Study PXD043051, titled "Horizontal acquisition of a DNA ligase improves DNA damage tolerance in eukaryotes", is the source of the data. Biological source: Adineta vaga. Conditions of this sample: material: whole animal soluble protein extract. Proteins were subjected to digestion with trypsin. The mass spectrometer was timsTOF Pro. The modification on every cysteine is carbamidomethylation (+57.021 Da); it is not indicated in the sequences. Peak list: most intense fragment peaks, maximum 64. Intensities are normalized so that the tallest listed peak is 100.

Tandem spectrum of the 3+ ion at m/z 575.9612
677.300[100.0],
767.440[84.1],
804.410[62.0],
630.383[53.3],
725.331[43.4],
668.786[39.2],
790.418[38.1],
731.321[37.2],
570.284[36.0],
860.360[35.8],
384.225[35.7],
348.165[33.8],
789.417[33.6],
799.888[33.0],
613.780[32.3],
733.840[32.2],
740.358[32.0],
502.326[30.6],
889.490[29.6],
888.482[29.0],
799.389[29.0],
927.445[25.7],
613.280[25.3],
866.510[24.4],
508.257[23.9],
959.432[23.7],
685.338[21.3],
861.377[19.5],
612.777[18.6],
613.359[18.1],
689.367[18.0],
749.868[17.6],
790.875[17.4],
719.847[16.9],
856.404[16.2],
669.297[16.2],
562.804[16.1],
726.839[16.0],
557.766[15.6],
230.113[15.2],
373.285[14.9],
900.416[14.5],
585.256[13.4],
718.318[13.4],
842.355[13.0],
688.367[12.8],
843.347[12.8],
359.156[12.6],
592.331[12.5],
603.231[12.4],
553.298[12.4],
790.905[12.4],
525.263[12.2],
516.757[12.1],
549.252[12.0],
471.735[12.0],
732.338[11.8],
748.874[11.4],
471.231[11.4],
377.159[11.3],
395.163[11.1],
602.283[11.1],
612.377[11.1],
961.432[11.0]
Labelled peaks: {"y3": 373.285, "y4": 502.326, "y5": 630.383, "y6": 767.440, "y6^2+": 384.225, "y7": 866.510, "y9^2+": 562.804, "y12^2+": 748.874, "y13^2+": 799.389, "b5": 602.283, "b6": 731.321, "b7": 860.360, "b8": 959.432, "b10^2+": 612.777, "b11^2+": 677.300, "b12^2+": 733.840, "y5-18": 612.377, "y5-17": 613.359, "y12-17^2+": 740.358, "y13-17^2+": 790.875, "b5-17": 585.256, "b7-18": 842.355, "b7-17": 843.347, "b11-17^2+": 668.786, "b12-17^2+": 725.331, "precursor-17^3+": 570.284, "int(TQ)": 230.113, "int(TQE)": 359.156, "b10^2+ 13C": 613.280, "b10^2+ 13C2": 613.780, "y13^2+ 13C": 799.888}
Candidate peptides: {"KTQEDEEVHQELLK": "high"}
Formula: C73H120N20O28 | Calculated mass: 1724.8581 Da | Mass error: +2.1 ppm | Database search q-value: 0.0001